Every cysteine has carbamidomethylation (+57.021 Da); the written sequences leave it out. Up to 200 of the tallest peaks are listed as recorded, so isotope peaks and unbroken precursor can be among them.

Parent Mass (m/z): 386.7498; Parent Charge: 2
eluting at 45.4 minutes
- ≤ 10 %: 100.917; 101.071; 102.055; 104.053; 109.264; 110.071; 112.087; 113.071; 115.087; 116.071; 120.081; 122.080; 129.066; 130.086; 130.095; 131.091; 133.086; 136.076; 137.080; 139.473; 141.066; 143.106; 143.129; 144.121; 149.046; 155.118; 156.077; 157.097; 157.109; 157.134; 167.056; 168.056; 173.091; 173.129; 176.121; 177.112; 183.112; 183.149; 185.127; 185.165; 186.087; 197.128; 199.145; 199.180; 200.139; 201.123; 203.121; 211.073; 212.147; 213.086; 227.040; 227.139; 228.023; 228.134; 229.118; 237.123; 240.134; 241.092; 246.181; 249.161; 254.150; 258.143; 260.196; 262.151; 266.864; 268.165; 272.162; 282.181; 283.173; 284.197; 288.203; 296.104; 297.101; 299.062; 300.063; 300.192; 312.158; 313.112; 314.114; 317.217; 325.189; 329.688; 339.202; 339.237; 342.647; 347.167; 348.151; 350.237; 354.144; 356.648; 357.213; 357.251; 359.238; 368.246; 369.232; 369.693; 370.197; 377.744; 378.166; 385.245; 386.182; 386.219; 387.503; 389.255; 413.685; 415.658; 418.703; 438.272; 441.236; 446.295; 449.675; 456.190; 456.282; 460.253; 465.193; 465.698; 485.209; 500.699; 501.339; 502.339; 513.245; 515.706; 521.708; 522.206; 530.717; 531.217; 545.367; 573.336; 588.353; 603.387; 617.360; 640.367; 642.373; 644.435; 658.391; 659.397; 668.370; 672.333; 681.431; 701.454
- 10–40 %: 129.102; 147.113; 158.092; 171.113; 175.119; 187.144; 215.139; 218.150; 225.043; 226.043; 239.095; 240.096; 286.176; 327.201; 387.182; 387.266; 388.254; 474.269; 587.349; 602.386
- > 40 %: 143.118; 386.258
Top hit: AGVVSLVK, probability 90%
Modified residues: none
Calculated monoisotopic mass: 771.4854 Da
Share of listed intensity explained: 13%
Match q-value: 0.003
Taxon: Marchantia polymorpha
Precursor neutral mass: 771.485 Da
Residues whose order the peaks leave open: S5-L6
Explained peaks: a2+ at 101.071 | b2+ at 129.066 | y1-H2O+ at 129.102 | y1-NH3+ at 130.086 | y1-NH3+ iso1 at 131.091 | y1+ at 147.113 | a3+ at 200.139 | y4-NH3++ at 215.139 | b3+ at 228.134 | y2+ at 246.181 | b4+ at 327.201 | parent-H2O++ at 377.744 | y4+ at 446.295 | y5+ at 545.367 | y6+ at 644.435 | y7+ at 701.454
Probable second peptide in the scan: NALDALR, charge 2, m/z 386.72; its peaks: y1+ at 175.119 | b2+ at 186.087 | y2+ at 288.203 | y3+ at 359.238 | y4+ at 474.269 | y5+ at 587.349 | y6+ at 658.391

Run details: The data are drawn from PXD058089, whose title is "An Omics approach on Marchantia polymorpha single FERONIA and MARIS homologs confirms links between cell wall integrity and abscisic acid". The sample comes from Marchantia polymorpha. Conditions of this sample: run type: fraction series; material: thallus with rhizoids; pooled conditions: Tak-1, Tak-2, Mpfer-1, Mpmri-1; extract: strong cation exchange fractionation; fraction: SCX fraction 6. The digesting enzyme was trypsin. Fragmentation: HCD; instrument: Q Exactive Plus.